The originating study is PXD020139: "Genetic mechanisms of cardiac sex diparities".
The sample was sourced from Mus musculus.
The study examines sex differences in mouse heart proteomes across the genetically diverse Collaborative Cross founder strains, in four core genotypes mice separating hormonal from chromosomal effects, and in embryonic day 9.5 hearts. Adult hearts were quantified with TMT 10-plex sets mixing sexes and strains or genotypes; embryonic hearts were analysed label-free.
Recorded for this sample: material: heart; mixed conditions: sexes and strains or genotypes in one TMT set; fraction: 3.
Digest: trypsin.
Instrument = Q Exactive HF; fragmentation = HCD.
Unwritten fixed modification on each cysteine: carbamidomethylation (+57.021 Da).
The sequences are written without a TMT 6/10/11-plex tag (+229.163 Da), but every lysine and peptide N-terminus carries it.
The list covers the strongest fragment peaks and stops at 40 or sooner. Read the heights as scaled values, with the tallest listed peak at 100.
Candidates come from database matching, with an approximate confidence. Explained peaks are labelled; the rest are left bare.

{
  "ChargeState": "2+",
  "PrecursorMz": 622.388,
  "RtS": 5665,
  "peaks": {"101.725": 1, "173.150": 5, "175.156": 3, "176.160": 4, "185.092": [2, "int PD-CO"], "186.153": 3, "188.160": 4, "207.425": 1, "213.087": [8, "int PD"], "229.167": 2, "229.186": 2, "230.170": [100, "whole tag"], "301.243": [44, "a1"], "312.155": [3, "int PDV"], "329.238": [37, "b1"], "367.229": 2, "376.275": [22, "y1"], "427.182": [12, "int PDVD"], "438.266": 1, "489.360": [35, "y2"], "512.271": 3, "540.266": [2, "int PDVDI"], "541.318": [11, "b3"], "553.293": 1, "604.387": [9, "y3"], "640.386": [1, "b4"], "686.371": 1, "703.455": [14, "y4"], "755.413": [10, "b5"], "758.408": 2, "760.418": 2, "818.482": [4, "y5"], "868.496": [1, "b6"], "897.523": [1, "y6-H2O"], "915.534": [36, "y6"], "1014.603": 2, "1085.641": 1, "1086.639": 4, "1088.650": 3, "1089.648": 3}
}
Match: VPDVDIK
How sure: firm, 99%
PTMs: only the fixed ones
Molecular formula: C51[13C]8H100N10[15N]2O16
Organism: Mus musculus
Observed mass: 1242.761 Da
Order not shown by the fragments: none